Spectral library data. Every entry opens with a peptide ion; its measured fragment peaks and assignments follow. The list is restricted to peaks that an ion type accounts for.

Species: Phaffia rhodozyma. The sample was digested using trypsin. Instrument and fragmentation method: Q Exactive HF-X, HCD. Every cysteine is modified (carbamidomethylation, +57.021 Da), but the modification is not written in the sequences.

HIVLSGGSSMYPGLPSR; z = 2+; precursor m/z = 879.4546
110.072 : 3770 H immonium; 175.119 : 501 y1; 185.165 : 401 IV-CO internal; 213.159 : 300 IV internal; 223.155 : 10000 a2;
251.150 : 8882 b2; 332.208 : 4644 b3-H2O; 342.176 : 391 y3-NH3; 350.218 : 3579 b3; 359.203 : 1637 y3;
463.302 : 1672 b4; 532.325 : 387 b5-H2O; 550.337 : 401 b5; 626.363 : 2191 y6; 751.404 : 287 b8;
789.422 : 735 y7; 870.944 : 342 parent-NH3²⁺; 920.463 : 382 y8; 1007.499 : 296 y9; 1094.522 : 341 y10;
1132.544 : 690 b11; 1151.554 : 308 y11; 1152.548 : 348 y11 iso1; 1208.571 : 2004 y12; 1278.592 : 318 y13-NH3;
1295.605 : 3611 y13; 1399.693 : 360 b14; 1400.707 : 377 b14 iso1; 1408.684 : 3555 y14; 1507.755 : 6440 y15;
1620.827 : 608 y16
Certainty: near certain

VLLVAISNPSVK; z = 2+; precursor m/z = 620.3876
129.102 : 2715 y1-H2O; 130.086 : 713 y1-NH3; 147.113 : 1649 y1; 185.165 : 7637 a2; 213.159 : 10000 b2;
284.196 : 1515 LVA internal; 326.243 : 4771 b3; 397.280 : 817 LLVA internal; 430.266 : 2415 y4; 631.342 : 3035 y6;
744.422 : 2698 y7; 815.462 : 7134 y8; 914.530 : 4158 y9; 1027.615 : 1978 y10
Certainty: near certain